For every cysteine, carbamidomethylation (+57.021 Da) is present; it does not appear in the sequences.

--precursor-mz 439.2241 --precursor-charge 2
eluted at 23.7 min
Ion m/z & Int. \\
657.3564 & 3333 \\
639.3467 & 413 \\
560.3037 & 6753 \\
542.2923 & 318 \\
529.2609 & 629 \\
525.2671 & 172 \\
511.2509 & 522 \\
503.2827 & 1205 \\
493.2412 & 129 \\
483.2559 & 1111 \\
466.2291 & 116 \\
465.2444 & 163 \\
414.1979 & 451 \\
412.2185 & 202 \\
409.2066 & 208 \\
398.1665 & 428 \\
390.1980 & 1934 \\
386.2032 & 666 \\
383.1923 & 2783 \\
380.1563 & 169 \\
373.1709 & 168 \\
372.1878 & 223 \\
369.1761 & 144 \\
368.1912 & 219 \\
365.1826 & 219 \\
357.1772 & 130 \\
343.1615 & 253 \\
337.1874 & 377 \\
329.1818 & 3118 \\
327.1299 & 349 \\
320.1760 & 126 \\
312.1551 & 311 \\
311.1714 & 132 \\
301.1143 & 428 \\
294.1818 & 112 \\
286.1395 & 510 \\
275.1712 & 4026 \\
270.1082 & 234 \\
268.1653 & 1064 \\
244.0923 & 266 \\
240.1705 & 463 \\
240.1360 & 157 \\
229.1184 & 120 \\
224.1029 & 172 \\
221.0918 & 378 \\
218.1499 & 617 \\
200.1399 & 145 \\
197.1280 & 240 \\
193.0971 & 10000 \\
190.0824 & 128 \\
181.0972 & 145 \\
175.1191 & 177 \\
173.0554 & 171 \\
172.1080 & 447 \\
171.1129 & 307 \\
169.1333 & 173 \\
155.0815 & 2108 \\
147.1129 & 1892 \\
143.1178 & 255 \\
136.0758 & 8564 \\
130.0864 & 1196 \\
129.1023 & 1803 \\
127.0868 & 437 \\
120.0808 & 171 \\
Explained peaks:
int PG-CO	127.0868
y(1)-H2O	129.1023
y(1)-NH3	130.0864
Y immonium	136.0758
int GL-CO	143.1178
y(1)	147.1129
int PG	155.0815
int GL	171.1129
int DG	173.0554
a(2)	193.0971
y(2)-H2O	200.1399
y(2)	218.1499
b(2)	221.0918
int LD	229.1184
int DGA	244.0923
int PGL	268.1653
y(3)	275.1712
int GLD	286.1395
y(7)-H2O^2	320.1760
y(7)^2	329.1818
int GLDG	343.1615
int LDGA	357.1772
y(4)-H2O	372.1878
y(4)-NH3	373.1709
int PGLD	383.1923
y(4)	390.1980
y(5)	503.2827
int PGLDGA	511.2509
y(6)-H2O	542.2923
y(6)	560.3037
y(7)-H2O	639.3467
y(7)	657.3564
Leading candidate: GYPGLDGAK (confidence 99%)
Modifications: none; Calculated mass: 876.4341 Da; Mass error: -0.6 ppm; Intensity explained: 86%; Measured neutral mass: 876.434 Da

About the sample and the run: The sample: run type: standard. Acquired with HCD fragmentation. These are synthetic peptides, not a digest.